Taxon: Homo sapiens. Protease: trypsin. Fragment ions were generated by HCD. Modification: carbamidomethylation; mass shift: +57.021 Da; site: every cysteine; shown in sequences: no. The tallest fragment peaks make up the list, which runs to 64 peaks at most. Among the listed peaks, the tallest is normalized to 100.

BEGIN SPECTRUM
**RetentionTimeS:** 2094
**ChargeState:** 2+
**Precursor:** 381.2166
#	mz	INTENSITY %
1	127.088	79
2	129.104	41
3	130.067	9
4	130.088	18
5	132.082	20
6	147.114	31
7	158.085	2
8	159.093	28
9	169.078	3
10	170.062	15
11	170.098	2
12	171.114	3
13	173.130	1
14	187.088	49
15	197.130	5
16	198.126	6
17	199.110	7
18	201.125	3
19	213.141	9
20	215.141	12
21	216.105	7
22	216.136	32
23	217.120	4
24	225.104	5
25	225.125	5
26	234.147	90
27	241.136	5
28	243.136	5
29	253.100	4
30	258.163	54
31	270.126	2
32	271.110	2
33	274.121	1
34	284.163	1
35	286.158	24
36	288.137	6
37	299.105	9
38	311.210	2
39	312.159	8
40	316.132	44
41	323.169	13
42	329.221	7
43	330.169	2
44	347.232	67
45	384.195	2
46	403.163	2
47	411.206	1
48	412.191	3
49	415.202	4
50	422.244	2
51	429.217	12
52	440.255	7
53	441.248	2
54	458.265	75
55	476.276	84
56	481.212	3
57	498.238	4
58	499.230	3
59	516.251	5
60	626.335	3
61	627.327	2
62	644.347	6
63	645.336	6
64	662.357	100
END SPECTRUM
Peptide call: VWELSK
Match probability: 0.99
Chemical formula: C36H56N8O10; Monoisotopic mass: 760.4119 Da; Bond coverage: 5 of 5; Species: Homo sapiens
Fragment assignments:
129.104	y1-H2O
130.088	y1-NH3
147.114	y1
159.093	imm(W)
173.130	int(LS-CO)
201.125	int(LS)
215.141	int(EL-CO)
216.136	y2-H2O
217.120	y2-NH3
225.125	int(EL-H2O)
234.147	y2
243.136	int(EL)
258.163	a2
286.158	b2
288.137	int(WE-CO)
312.159	int(ELS-H2O)
316.132	int(WE)
323.169	y5-NH3++
329.221	y3-H2O
330.169	int(ELS)
347.232	y3
411.206	int(WEL-H2O)
415.202	b3
429.217	int(WEL)
458.265	y4-H2O
476.276	y4
516.251	int(WELS)
644.347	y5-H2O
645.336	y5-NH3
662.357	y5